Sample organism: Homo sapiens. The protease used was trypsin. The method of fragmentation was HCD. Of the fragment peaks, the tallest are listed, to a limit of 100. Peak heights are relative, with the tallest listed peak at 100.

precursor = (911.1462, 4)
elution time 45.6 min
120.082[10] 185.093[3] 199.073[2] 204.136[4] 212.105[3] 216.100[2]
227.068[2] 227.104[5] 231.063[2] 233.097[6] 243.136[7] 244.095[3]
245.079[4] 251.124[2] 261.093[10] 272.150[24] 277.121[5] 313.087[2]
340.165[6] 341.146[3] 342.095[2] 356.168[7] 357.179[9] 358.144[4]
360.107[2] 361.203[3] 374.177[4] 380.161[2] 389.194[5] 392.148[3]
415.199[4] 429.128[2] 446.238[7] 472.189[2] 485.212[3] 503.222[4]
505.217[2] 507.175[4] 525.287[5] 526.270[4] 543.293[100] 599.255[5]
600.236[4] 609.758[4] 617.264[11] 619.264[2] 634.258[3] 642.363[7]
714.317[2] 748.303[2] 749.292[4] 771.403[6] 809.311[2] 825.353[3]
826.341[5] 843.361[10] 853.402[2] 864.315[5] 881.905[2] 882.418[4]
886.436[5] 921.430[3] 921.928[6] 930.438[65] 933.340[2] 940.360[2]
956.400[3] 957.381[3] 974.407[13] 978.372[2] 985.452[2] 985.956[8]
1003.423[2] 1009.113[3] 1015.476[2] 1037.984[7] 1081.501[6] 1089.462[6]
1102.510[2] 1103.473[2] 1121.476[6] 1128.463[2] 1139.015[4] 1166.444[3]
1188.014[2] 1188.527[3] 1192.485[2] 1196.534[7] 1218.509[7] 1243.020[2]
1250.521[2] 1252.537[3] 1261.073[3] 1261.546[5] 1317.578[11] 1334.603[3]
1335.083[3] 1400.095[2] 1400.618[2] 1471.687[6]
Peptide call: EMLENPEMFEDDSSQPGPHPNASSEDEVPGGQGK (99%)
PTMs: none
Formula: C150H225N41O61S2
Error: +9.6 ppm
Bonds covered: 24 of 33
Observed mass: 3640.556 Da
Order taken from the database: E1-M2, S14-Q15, P18-H19, P20-S23, G30-Q32, G33-K34
Fragment matches: 120.082: immonium F; 204.136: y2+; 212.105: internal NP; 216.100: internal SQ; 227.068: internal ED-H2O; 227.104: internal PE; 231.063: internal DD; 233.097: a2+; 243.136: internal LE; 244.095: internal EN; 245.079: internal ED; 261.093: b2+; 272.150: y6++; 277.121: internal FE; 340.165: internal PGGQ; 341.146: internal ENP; 342.095: internal EDD-H2O; 356.168: b3-H2O+; 357.179: internal LEN; 358.144: internal PEM; 360.107: internal EDD; 374.177: b3+; 389.194: internal PGPH; 392.148: internal FED; 446.238: y5+; 472.189: internal NPEM; 485.212: b4-H2O+; 503.222: b4+; 505.217: internal PEMF; 507.175: internal FEDD; 526.270: y6-NH3+; 543.293: y6+; 599.255: b5-H2O+; 600.236: b5-NH3+; 617.264: b5+; 634.258: internal PEMFE; 642.363: y7+; 714.317: b6+; 749.292: internal PEMFED; 771.403: y8+; 825.353: b7-H2O+; 826.341: b7-NH3+; 843.361: b7+; 853.402: y17++; 881.905: y18++; 886.436: y9+; 921.430: y19-H2O++; 921.928: y19-NH3++; 930.438: y19++; 956.400: b8-H2O+; 957.381: b8-NH3+; 974.407: b8+; 985.452: y20-H2O++; 985.956: y20-NH3++; 1009.113: y29+++; 1015.476: y10+; 1037.984: y21++; 1081.501: y22++; 1102.510: y11+; 1103.473: b9-H2O+; 1121.476: b9+; 1139.015: y23++; 1188.014: y24-NH3++; 1196.534: y24++; 1218.509: b22-NH3++; 1250.521: b10+; 1252.537: y25-NH3++; 1400.095: y27++; 1471.687: y15+